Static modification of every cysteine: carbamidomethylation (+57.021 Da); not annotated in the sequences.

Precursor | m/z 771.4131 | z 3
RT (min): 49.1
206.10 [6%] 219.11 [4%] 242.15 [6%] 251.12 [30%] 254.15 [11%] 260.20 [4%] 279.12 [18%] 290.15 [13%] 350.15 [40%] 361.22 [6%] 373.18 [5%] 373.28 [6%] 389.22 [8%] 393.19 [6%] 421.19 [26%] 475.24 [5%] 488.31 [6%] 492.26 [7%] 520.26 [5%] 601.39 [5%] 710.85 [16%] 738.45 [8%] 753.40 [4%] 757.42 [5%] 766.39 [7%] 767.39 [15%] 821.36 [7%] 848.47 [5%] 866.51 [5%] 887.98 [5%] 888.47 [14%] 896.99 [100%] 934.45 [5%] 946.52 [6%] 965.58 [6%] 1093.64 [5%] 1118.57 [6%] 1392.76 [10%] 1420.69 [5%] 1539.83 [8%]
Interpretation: MFAAVPGVFGNQQVQHLDLIK
Conf.: 99%
Modified residues: none; Calculated mass: 2311.2147 Da; Mass error: +1.2 ppm; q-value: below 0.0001; Stretches of unproven order: M1-F2, G7-V8, G10-Q12, I20-K21
Annotated peaks:
| m/z | ion |
|---|---|
| 219.11 | int(FA) |
| 242.15 | int(AAV) |
| 251.12 | a2 |
| 254.15 | int(VPG) |
| 260.20 | y2 |
| 279.12 | b2 |
| 290.15 | int(FAA) |
| 350.15 | b3 |
| 373.28 | y3 |
| 389.22 | int(FAAV) |
| 393.19 | a4 |
| 421.19 | b4 |
| 488.31 | y4 |
| 492.26 | a5 |
| 520.26 | b5 |
| 601.39 | y5 |
| 738.45 | y6 |
| 848.47 | y15++ |
| 866.51 | y7 |
| 887.98 | y16-H2O++ |
| 888.47 | y16-NH3++ |
| 896.99 | y16++ |
| 946.52 | y17++ |
| 965.58 | y8 |
| 1093.64 | y9 |
| 1392.76 | y12 |
| 1539.83 | y13 |

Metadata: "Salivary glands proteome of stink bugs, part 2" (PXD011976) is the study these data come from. The biological source of the sample is Nezara viridula. Salivary glands from four mature females dissected, crushed and sonicated in extraction buffer; reduced, alkylated, cleaned up with a 2D Clean-Up Kit, digested in solution with trypsin; LC-MS/MS on Q Exactive Plus, positive ion mode. Conditions of this sample: material: salivary glands; sex and stage: mature female; extract: soluble protein extract, trypsin digest. Protease: trypsin. Acquired on Q Exactive Plus.